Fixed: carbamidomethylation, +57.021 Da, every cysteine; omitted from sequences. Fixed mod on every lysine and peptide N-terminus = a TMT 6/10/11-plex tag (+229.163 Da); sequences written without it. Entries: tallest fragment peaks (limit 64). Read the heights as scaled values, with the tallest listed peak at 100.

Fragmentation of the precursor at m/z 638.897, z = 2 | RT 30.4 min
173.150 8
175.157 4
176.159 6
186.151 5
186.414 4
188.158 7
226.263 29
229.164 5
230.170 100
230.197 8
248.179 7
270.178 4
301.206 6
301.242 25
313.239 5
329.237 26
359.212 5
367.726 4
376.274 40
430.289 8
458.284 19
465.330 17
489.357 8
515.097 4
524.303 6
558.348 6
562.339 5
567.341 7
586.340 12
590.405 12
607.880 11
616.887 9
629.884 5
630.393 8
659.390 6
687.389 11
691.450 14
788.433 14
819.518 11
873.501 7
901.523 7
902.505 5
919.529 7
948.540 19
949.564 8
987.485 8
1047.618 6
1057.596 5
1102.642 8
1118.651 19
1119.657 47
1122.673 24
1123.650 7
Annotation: y1 +K at 376.274, y2 +L at 489.357, y3 +T at 590.405, y4 +T at 691.450, y5 +Q at 819.518, y6 +E at 948.540, b1 +V at 329.237, b2 +E at 458.284, b3 +Q at 586.340, b4 +T at 687.389, b5 +T at 788.433, b6 +L at 901.523, a1 at 301.242, a2 at 430.289, a3 at 558.348, a4 at 659.390, parent-18(2+) at 629.884, parent-17(2+) at 630.393, intact tag at 230.170
Sequences that fit:
#1 VEQTTLK (very strong, 99%)
Mods: only the fixed ones
Molecular formula: C51[13C]8H103N11[15N]2O17
Intensity explained: 53%
Source protein: TBC1 domain family member 13 (TBC1D13, Q9NVG8)
Residues: 162-168

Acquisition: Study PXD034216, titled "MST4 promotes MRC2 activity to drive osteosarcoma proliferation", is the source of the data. The sample derives from Homo sapiens. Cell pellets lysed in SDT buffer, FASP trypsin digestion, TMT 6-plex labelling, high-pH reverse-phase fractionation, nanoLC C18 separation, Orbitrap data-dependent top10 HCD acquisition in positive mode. Experimental condition: strain: SaOS-2; material: osteosarcoma cells; tmt mix: MST4 overexpression and empty vector control, three replicates each. Digest: trypsin. Note that the data were acquired on Orbitrap Fusion with HCD fragmentation.